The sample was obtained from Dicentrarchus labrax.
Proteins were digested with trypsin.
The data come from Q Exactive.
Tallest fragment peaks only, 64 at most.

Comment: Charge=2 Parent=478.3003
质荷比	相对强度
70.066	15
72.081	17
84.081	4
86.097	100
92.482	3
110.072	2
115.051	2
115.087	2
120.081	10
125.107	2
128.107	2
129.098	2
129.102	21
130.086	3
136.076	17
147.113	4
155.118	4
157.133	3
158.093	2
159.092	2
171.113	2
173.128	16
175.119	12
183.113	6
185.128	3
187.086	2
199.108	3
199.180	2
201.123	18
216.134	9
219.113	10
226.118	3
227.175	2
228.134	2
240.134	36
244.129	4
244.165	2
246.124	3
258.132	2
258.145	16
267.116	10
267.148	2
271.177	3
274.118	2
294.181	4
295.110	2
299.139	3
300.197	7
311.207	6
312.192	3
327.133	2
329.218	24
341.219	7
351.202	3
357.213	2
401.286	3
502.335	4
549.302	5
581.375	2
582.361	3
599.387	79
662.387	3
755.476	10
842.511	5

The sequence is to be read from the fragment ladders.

The precursor, m/z 478.3003 with charge state 2+, has neutral mass 954.586 Da.

y series read C-terminus first; origin at water plus a proton (19.018):
y1 175.119: +156.101 = R
y3 401.286: +226.167 = a mass that would fit L/I + L/I
y4 502.335: +101.049 = T
y5 599.387: +97.052 = P
y 755.476: +156.089 = a mass that would fit R, or G + V
y 842.511: +87.035 = S
From the last y ion to the intact peptide (MH+): 113.08 = L/I

Series: b; read from: N-terminus; start: a proton (1.007):
b2 201.123: +200.116 = a mass that would fit L/I + S, or T + V
b3 258.145: +57.022 = G
b4 357.213: +99.068 = V

That gives LSGVPT[226.167]R; these steps do not settle the rest. Leu and Ile weigh the same, so both are written L.

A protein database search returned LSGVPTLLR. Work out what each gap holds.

LL accounts for the 226.167 gap (calc. 226.168).
Peptide mass: 954.586 Da (calculated).

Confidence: firm
Fragment assignments:
- y(1), 175.119
- y(3), 401.286
- y(4), 502.335
- y(5), 599.387
- y(5)^2, 300.197
- y(7), 755.476
- y(8), 842.511
- b(2), 201.123
- b(3), 258.145
- b(4), 357.213
- y(1)-NH3, 158.093
- y(2)-NH3, 271.177
- y(5)-H2O, 581.375
- y(5)-NH3, 582.361
- y(6)-NH3^2, 341.219
- b(2)-H2O, 183.113
- b(3)-H2O, 240.134
- a(2), 173.128
- a(4), 329.218
- internal PT-CO, 171.113
- internal PT, 199.108
- internal LL-CO, 199.180
- internal SGV-H2O, 226.118
- internal LL, 227.175
- internal SGV, 244.129
- internal PTL-H2O, 294.181
- internal PTL, 312.192
- Imm-P, 70.066
- Imm-V, 72.081
- Imm-L/I, 86.097